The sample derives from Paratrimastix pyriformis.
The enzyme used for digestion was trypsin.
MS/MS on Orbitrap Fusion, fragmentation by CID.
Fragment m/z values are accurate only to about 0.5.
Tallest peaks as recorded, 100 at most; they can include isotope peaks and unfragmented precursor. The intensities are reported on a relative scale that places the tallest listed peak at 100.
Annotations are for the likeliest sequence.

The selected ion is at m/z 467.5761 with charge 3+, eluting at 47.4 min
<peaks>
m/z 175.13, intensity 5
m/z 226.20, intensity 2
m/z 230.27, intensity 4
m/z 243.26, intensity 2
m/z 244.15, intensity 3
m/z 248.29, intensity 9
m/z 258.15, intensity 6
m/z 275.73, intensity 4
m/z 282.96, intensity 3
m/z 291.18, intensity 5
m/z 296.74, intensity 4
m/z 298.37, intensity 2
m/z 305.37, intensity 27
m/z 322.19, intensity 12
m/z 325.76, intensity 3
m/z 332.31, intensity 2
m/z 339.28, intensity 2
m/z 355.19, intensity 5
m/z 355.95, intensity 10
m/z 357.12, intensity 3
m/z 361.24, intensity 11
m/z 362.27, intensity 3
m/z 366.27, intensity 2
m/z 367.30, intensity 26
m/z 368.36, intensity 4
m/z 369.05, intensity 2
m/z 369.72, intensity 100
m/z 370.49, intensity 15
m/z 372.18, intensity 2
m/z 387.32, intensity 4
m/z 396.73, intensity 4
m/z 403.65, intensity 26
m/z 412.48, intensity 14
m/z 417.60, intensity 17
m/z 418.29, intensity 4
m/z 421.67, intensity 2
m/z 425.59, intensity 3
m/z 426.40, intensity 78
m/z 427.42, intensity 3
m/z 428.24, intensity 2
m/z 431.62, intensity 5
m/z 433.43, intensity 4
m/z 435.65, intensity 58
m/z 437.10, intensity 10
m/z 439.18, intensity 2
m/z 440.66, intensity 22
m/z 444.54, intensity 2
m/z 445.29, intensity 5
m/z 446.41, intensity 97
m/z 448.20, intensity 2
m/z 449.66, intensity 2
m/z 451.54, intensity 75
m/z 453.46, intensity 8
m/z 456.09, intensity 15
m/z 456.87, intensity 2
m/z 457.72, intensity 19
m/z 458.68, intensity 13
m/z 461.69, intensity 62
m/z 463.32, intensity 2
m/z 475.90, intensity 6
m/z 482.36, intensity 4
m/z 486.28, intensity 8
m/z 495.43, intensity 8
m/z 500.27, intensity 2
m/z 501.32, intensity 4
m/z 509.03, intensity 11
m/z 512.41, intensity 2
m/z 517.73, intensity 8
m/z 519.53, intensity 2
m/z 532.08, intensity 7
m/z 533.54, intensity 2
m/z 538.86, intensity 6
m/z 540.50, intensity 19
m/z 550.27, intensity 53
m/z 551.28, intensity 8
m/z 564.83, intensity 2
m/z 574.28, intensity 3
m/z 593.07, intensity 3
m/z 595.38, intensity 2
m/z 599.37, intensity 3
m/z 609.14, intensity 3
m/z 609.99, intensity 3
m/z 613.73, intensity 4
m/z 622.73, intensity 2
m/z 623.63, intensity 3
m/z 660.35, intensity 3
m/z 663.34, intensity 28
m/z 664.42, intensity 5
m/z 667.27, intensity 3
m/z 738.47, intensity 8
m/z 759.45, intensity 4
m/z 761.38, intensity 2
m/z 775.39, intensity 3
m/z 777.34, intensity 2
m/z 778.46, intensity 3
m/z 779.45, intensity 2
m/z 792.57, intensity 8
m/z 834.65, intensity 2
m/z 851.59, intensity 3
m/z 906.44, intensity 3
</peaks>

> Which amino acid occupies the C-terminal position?
R, that is, arginine.

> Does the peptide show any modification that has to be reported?
Yes, report a TMT 6/10/11-plex tag on the N-terminus and oxidation on M8.

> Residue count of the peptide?
A total of 9 residues.

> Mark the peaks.
y1 (175.13) | b2^2+ (248.29) | b3^2+ (305.37) | y2 (322.19) | a1 (339.28) | b1 (367.30) | b1 isotope (368.36) | b4^2+ (369.72) | y6^2+ (396.73) | b5^2+ (426.40) | parent-18^3+ (461.69) | y8^2+ (517.73) | b7^2+ (540.50) | y4 (550.27) | y4 isotope (551.28) | y5 (663.34) | y5 isotope (664.42) | b4 (738.47) | y6 (792.57) | b5 (851.59) | y7 (906.44)

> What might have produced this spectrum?
[+229.1629]-HQNELVEM[+15.9949]R (prob. 99%)